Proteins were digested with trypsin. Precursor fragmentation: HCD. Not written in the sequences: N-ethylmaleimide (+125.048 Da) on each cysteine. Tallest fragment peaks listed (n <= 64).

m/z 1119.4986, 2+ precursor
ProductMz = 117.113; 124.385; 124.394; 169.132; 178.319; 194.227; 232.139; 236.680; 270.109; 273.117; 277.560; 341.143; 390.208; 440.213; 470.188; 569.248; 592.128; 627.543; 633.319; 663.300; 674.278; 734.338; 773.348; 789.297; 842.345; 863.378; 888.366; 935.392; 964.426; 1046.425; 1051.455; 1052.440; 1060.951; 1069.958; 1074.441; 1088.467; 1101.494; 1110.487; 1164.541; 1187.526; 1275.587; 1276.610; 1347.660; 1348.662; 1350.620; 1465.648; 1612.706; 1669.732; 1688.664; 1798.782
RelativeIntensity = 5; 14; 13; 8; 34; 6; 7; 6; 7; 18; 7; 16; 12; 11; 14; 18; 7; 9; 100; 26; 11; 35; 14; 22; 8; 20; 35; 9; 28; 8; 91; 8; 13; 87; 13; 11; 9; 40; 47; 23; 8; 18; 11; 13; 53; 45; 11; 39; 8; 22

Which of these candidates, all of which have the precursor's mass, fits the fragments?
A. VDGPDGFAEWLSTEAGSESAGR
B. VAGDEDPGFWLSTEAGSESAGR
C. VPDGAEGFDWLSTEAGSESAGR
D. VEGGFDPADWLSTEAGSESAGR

C. Compare the matched b and y ions: 13 for A, 13 for B, 20 for C and 15 for D.

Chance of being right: 99%
Labelled peaks:
- 169.132: a2
- 232.139: y2
- 270.109: internal-PDG
- 341.143: internal-PDGA
- 390.208: y4
- 440.213: b5
- 470.188: internal-PDGAE
- 569.248: b6
- 663.300: y7
- 734.338: y8
- 773.348: b8
- 863.378: y9
- 888.366: b9
- 964.426: y10
- 1051.455: y11
- 1060.951: y21-H2O++
- 1069.958: y21++
- 1074.441: b10
- 1110.487: parent-H2O++
- 1164.541: y12
- 1187.526: b11
- 1350.620: y13
- 1465.648: y14
- 1612.706: y15
- 1669.732: y16
- 1798.782: y17